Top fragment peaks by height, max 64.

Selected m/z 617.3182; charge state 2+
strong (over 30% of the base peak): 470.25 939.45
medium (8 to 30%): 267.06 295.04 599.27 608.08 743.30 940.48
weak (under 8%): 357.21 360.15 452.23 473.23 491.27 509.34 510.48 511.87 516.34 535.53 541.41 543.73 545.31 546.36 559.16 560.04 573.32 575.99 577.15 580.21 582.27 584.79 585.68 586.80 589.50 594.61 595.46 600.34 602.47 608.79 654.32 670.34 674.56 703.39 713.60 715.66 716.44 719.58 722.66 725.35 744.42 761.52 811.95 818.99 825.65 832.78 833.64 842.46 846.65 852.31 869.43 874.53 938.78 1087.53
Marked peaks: 267.06: a2; 295.04: b2; 470.25: y9^2+; 509.34: y5; 510.48: y5 13C; 543.73: y10^2+; 580.21: y6; 608.08: prec-18^2+; 743.30: y7; 744.42: y7 13C; 842.46: y8; 869.43: b8; 939.45: y9; 940.48: b9
Potential peptides:
  FFPVYAGSAFK, firm
Mods: none; Formula: C63H84N12O14; Monoisotopic mass: 1232.6230 Da; Precursor error: -0.9 ppm; Intensity explained: 72%; Backbone bonds with an ion: 8 of 10; Measured neutral mass: 1232.622 Da; Stretches of unproven order: G7-S8, F10-K11

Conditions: Cleaved with trypsin. Instrument: LTQ Orbitrap Velos (fragmentation by CID). The fragment scans are low resolution (about ±0.5 m/z).